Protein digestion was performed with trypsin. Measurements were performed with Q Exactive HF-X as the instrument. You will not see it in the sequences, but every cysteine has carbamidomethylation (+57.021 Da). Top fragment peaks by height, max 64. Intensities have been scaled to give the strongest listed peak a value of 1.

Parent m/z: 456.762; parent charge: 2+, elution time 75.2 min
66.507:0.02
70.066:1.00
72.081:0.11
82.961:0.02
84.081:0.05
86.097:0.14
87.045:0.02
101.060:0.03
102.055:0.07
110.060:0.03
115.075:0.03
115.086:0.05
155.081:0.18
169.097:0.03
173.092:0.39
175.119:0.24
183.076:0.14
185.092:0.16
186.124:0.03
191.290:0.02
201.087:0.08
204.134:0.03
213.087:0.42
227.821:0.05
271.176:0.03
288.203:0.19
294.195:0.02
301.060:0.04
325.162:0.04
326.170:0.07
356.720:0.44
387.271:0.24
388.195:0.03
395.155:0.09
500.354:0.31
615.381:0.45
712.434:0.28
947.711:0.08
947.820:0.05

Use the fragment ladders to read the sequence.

With a charge of 2+, the precursor at m/z 456.762 amounts to 911.509 Da as a neutral molecule.

y ions, from the C-terminus, starting at water plus a proton (19.018):
y1 175.119: +156.101 = R
y2 288.203: +113.084 = L/I
y3 387.271: +99.068 = V
y4 500.354: +113.083 = L/I
y5 615.381: +115.027 = D
y6 712.434: +97.053 = P
Mass difference, last y ion to MH+: 200.08 = a gap consistent with A + E

Sequence with mass gaps: <gap 200.08>PDLVLR. Each L may be isoleucine.

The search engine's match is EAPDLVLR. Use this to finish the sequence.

EA accounts for the 200.08 gap (calc. 200.080).
Its calculated mass is 911.508 Da, and the precursor gives 911.509.

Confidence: 99%
Fragment annotation:
| m/z | ion |
|---|---|
| 70.066 | imm P |
| 72.081 | imm V |
| 86.097 | imm L/I |
| 102.055 | a1 |
| 169.097 | internal AP |
| 173.092 | a2 |
| 175.119 | y1 |
| 183.076 | b2-H2O |
| 185.092 | internal PD-CO |
| 201.087 | b2 |
| 213.087 | internal PD |
| 271.176 | y2-NH3 |
| 288.203 | y2 |
| 326.170 | internal PDL |
| 356.720 | y6++ |
| 387.271 | y3 |
| 395.155 | b4-H2O |
| 500.354 | y4 |
| 615.381 | y5 |
| 712.434 | y6 |